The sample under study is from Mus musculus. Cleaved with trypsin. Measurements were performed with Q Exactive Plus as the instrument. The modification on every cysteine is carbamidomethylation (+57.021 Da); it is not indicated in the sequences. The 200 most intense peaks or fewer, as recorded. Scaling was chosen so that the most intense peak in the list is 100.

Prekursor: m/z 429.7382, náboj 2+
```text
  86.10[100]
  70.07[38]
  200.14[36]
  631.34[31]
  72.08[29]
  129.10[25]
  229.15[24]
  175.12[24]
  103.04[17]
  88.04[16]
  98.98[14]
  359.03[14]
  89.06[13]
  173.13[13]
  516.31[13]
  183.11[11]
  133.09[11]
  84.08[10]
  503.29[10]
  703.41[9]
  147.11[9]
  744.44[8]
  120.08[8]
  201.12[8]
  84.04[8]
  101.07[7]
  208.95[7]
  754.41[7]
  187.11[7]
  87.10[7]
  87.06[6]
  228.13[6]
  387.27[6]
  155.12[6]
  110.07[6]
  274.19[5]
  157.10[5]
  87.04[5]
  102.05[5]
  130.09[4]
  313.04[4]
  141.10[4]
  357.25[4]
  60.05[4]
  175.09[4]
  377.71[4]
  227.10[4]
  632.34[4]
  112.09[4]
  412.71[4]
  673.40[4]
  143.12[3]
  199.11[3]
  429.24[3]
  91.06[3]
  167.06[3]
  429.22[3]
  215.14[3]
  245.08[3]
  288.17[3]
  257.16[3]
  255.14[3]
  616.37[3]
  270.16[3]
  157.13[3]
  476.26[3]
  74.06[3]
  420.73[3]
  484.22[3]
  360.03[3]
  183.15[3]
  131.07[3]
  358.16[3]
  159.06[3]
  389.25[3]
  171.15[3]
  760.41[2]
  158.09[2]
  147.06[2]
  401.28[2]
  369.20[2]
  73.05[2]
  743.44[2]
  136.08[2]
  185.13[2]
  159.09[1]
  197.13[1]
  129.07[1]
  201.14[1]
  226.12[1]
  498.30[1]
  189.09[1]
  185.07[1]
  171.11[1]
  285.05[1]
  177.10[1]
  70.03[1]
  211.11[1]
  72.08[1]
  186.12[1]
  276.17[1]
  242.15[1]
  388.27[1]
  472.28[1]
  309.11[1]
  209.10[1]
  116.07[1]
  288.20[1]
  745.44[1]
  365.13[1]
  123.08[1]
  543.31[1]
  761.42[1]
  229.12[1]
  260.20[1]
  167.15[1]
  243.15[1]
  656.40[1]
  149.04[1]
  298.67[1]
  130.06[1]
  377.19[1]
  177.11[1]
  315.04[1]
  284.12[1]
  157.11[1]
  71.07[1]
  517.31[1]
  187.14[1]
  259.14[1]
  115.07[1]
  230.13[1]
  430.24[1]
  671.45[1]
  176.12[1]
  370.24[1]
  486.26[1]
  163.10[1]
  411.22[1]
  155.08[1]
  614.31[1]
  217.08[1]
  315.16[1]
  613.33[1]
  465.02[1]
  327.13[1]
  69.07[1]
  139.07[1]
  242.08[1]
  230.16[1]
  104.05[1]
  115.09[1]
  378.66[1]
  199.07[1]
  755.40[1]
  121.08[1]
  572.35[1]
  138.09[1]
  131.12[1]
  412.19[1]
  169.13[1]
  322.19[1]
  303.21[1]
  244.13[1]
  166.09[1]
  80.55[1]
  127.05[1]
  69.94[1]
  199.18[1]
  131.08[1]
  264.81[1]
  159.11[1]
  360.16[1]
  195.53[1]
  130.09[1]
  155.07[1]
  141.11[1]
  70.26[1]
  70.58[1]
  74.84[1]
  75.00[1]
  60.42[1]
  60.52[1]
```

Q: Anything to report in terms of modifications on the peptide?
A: None.

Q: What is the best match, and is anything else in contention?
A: NLDELVR (confidence 0.95)

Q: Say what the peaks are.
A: immonium V (72.08); immonium E-H2O (84.04); immonium L/I (86.10); a1 (87.06); immonium L/I iso1 (87.10); immonium D (88.04); immonium E (102.05); immonium R-NH3 (112.09); y1-H2O (157.11); y1-NH3 (158.09); y1 (175.12); y1 iso1 (176.12); a2 (200.14); a2 iso1 (201.14); b2-NH3 (211.11); b2 (228.13); y2-NH3 (257.16); y2 (274.19); a3 (315.16); internal LDE (358.16); y3-NH3 (370.24); y3 (387.27); y3 iso1 (388.27); parent-H2O 2+ (420.73); y4-H2O (498.30); y4 (516.31); y5-H2O (613.33); y5-NH3 (614.31); y5 (631.34); y5 iso1 (632.34)

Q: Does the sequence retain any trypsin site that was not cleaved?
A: None were missed.

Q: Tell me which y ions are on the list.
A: y1, y2, y3, y4 and y5.